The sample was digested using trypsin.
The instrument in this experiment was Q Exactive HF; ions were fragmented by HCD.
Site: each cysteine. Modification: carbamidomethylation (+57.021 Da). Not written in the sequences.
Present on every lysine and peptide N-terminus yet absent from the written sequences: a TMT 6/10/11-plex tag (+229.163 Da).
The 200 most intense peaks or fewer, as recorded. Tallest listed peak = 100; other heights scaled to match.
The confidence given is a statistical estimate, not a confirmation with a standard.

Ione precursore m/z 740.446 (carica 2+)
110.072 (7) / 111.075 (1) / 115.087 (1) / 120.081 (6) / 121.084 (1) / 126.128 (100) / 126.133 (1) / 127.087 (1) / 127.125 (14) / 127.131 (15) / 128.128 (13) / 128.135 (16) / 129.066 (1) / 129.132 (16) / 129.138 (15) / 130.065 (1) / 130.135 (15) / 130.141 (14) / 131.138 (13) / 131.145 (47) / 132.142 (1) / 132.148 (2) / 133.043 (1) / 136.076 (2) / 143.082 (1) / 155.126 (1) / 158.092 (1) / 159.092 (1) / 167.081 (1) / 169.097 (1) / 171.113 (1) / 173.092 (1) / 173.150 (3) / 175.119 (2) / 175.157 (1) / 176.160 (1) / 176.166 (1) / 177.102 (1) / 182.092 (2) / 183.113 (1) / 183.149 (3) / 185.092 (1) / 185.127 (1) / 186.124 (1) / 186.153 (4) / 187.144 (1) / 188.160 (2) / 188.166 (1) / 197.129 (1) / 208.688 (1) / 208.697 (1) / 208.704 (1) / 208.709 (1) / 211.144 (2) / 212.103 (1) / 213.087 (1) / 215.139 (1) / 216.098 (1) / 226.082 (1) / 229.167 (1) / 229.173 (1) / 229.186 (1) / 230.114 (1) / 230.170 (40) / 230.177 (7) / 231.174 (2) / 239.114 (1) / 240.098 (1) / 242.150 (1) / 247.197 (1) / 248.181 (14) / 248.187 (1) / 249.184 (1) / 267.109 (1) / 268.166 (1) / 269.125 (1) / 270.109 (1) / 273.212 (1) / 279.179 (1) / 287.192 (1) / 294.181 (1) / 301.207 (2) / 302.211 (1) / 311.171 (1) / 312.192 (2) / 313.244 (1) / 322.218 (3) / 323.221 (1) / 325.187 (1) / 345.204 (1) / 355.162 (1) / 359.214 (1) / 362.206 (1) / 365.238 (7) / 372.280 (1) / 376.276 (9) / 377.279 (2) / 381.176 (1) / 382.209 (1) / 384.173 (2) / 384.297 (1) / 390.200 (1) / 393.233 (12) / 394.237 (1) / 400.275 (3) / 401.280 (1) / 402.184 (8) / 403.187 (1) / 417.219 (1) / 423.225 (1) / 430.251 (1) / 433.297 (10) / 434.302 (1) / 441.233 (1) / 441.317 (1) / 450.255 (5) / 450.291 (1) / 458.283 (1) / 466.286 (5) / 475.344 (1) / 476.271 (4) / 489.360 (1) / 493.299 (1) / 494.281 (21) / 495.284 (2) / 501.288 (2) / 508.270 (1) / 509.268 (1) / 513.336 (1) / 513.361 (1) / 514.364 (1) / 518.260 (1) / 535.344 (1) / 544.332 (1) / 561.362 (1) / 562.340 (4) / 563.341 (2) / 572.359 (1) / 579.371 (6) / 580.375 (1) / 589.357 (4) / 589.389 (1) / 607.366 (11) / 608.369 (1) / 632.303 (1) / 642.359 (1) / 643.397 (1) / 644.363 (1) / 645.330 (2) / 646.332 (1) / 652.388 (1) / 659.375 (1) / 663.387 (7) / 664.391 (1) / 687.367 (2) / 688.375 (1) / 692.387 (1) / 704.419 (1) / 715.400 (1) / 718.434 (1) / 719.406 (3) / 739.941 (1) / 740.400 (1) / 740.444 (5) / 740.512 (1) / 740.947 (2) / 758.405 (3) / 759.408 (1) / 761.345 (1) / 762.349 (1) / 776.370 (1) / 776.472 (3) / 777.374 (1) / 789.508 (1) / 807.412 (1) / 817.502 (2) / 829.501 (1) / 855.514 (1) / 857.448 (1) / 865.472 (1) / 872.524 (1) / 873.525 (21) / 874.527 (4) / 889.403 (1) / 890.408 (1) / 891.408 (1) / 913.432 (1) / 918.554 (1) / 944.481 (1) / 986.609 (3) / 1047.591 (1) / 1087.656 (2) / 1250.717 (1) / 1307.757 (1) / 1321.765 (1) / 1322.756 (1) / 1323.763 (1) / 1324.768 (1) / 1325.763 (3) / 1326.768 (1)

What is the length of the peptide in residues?
Length: 9 residues.

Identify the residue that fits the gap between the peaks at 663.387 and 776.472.
The observed gap, 113.085, agrees with the residue mass of leucine or isoleucine (L/I), 113.084.

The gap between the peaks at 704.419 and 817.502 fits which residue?
Gap 113.083: leucine or isoleucine (L/I), residue mass 113.084.

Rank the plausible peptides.
1. YTLPLTEGK - secure, 99%

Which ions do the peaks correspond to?
126.128 reporter
126.133 reporter
127.125 reporter
127.131 reporter
128.128 reporter
128.135 reporter
129.132 reporter
129.138 reporter
130.135 reporter
130.141 reporter
131.138 reporter
131.145 reporter
132.142 reporter iso1
132.148 reporter iso1
136.076 Imm-Y
183.149 internal-LP-CO
187.144 internal-TL-CO
197.129 internal-TL-H2O
211.144 internal-LP
215.139 internal-TL
230.170 whole tag
231.174 whole tag iso1
294.181 internal-TLP-H2O
312.192 internal-TLP
365.238 a1
376.276 y1
377.279 y1 iso1
393.233 b1
394.237 b1 iso1
433.297 y2
434.302 y2 iso1
441.233 internal-PLTE
466.286 a2
476.271 b2-H2O
494.281 b2
495.284 b2 iso1
544.332 y8++
562.340 y3
563.341 y3 iso1
579.371 a3
580.375 a3 iso1
589.357 b3-H2O
607.366 b3
608.369 b3 iso1
663.387 y4
664.391 y4 iso1
704.419 b4
740.444 p++
740.947 p++ iso1
776.472 y5
789.508 a5
817.502 b5
855.514 y6-H2O
873.525 y6
874.527 y6 iso1
918.554 b6
986.609 y7
1047.591 b7
1087.656 y8

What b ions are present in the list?
b1, b2, b3, b4, b5, b6 and b7.

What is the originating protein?
Myoferlin (MYOF, Q9NZM1), residues 704 to 712.

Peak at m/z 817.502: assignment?
m/z: 817.502 | Ion: b5 | Description: the first 5 residues (YTLPL), charge 1+

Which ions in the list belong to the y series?
y1, y2, y3, y4, y5, y6, y7 and y8.